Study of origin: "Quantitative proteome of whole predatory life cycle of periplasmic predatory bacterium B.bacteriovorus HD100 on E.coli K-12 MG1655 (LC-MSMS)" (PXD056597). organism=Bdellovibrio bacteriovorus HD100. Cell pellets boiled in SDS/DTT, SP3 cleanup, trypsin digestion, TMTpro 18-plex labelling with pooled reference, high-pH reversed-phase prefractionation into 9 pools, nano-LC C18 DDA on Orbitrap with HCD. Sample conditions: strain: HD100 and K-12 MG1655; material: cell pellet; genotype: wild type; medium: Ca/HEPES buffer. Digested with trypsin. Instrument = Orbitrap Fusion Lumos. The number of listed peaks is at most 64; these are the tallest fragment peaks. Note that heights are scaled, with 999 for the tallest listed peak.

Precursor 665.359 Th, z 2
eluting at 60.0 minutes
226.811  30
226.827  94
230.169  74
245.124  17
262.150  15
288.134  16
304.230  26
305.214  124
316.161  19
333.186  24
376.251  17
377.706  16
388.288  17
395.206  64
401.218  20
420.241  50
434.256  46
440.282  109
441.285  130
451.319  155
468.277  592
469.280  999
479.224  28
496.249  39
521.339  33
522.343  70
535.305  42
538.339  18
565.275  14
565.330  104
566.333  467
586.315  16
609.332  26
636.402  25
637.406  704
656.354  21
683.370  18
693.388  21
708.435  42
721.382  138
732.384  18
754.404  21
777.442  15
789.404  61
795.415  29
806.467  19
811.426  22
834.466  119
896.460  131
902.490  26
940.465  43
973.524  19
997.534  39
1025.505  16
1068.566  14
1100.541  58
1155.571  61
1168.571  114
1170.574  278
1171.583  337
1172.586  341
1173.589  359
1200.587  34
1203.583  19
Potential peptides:
1) [+304.2071]-ETWIYASR (0.90)
Mods: a TMTpro tag on the N-terminus
Molecular formula: C55[13C]7H93N13[15N]2O17
Intensity explained: 14%
Protein: Uncharacterized protein (Bd1726, Q6MMB0)
Observed mass: 1328.703 Da
Assignments:
ion	m/z
y2-NH3	245.124
y2	262.150
tag ion	305.214
y3-NH3	316.161
y3	333.186
b1	434.256
y4-NH3	479.224
y4	496.249
b2	535.305
y5	609.332
p-H2O²⁺	656.354
a3	693.388
b3	721.382
y6	795.415
a4	806.467
b4	834.466
y7	896.460
b5	997.534
b6	1068.566
Apparently also in the isolation window: [+304.2071]-DPSQGLAGQQAWK[+304.2071] (3+), giving y1 451.319, y3 708.435, b4 732.384, b5 789.404, b6 902.490, b7 973.524